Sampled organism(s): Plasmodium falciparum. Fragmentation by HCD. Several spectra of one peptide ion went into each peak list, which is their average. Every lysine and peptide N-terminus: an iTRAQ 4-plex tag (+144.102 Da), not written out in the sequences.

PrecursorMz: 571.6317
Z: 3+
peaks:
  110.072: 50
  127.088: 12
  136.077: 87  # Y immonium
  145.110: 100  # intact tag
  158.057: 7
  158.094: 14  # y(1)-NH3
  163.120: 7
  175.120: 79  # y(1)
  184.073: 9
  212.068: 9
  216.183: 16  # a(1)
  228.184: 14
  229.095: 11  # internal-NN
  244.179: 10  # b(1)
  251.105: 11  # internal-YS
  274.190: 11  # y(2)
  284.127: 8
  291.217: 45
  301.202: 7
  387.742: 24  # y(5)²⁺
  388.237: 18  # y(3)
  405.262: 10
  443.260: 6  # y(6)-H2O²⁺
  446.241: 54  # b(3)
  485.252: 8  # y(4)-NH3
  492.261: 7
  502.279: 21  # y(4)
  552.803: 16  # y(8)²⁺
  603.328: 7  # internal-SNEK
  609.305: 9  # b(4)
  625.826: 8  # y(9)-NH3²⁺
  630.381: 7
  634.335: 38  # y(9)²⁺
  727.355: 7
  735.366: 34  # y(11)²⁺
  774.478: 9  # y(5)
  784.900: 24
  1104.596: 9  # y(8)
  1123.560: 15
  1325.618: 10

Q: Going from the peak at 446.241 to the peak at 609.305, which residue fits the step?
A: That is a gap of 163.064, so it matches tyrosine (Y) (residue mass 163.063).

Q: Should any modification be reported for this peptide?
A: No reportable modification.

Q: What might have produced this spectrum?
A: VSDYSNEKNNVR - confident, 99%